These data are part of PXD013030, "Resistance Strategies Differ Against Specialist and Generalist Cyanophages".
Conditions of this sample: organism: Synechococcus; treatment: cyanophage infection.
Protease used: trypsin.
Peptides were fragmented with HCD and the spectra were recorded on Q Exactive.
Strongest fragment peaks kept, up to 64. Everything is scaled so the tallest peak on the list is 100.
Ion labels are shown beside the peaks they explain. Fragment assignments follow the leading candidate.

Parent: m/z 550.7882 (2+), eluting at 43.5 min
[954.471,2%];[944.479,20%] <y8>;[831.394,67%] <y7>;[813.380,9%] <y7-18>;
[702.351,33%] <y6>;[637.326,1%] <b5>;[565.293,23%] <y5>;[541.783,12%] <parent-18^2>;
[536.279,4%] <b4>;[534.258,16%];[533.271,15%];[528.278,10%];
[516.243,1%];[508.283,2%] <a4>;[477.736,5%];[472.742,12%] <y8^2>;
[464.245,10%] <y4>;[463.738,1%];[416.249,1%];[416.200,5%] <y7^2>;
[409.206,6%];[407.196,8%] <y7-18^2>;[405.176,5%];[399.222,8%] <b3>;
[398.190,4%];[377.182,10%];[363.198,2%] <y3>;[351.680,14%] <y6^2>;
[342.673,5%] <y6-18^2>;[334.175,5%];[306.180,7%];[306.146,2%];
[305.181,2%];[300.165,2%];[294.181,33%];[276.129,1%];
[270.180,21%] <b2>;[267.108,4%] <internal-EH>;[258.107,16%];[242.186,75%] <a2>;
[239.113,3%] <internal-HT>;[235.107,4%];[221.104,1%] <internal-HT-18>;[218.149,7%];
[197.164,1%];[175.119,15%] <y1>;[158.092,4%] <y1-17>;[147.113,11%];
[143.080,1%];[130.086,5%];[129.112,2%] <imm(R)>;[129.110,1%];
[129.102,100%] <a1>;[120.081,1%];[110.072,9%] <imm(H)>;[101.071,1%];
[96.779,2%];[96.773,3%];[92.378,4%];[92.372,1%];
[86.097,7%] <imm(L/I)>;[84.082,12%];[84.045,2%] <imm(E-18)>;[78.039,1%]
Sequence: (+57.02)-VLEHTTTSR
P(correct): 85%
Calculated monoisotopic mass: 1099.5622 Da; Precursor mass error: -0.3 ppm; Share of listed intensity explained: 70%; Bonds covered: 7 of 8; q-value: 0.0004; Stretches of unproven order: T7-S8